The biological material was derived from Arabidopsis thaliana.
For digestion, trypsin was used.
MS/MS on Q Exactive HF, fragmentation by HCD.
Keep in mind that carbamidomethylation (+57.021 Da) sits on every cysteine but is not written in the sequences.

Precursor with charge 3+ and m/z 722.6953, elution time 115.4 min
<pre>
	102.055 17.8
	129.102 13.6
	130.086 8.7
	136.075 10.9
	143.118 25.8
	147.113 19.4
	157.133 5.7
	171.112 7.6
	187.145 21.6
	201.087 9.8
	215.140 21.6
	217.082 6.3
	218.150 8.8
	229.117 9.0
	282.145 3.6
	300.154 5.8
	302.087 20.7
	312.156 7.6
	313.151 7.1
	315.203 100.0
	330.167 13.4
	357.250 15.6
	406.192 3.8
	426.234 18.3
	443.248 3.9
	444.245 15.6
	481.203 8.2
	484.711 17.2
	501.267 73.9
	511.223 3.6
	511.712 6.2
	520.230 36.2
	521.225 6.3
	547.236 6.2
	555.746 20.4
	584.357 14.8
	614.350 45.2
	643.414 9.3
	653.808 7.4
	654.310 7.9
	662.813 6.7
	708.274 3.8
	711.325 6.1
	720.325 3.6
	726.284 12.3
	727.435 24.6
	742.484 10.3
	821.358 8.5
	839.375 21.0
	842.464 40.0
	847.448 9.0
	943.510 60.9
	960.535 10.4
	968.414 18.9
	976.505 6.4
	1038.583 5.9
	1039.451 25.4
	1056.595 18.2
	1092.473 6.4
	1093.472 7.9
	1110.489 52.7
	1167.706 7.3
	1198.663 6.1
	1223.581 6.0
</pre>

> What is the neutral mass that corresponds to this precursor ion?
Multiplying (m/z − 1.00728) by 3 gives a neutral mass of 2165.064 Da.

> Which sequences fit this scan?
EDVHMNIEAALTDLIGEPAK
Estimated probability: 0.99

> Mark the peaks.
y1	147.113
y2	218.150
y3	315.203
y4	444.245
y5	501.267
y6	614.350
y7	727.435
y8	842.464
y9	943.510
y10	1056.595
y12	1198.663
b4	481.203
b6	726.284
b7	839.375
b8	968.414
b8²⁺	484.711
b9	1039.451
b9²⁺	520.230
b10	1110.489
b10²⁺	555.746
b11	1223.581
b12²⁺	662.813
b13²⁺	720.325
y1-H2O	129.102
y1-NH3	130.086
y4-H2O	426.234
y10-H2O	1038.583
b6-H2O	708.274
b7-H2O	821.358
b9-H2O²⁺	511.223
b9-NH3²⁺	511.712
b10-H2O	1092.473
b10-NH3²⁺	547.236
b12-H2O²⁺	653.808
b13-H2O²⁺	711.325
a1	102.055
a2	217.082
int. IG-CO	143.118
int. IG	171.112
int. LT-CO	187.145
int. EA	201.087
int. LT	215.140
int. DL	229.117
int. IGE-H2O	282.145
int. IGE	300.154
int. LTD-H2O	312.156
int. LTD	330.167
int. LTDL	443.248
b12-H2O²⁺ 13C	654.310
b10-H2O 13C	1093.472

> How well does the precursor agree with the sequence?
By calculation the m/z is 722.6964, which means an error of -1.6 ppm.

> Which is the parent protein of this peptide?
Argininosuccinate lyase, chloroplastic (At5g10920, Q9LEU8), residues 138 to 157 (other genes whose proteins hold it: 2).

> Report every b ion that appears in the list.
b4, b6, b7, b8, b9, b10, b11, b12 and b13.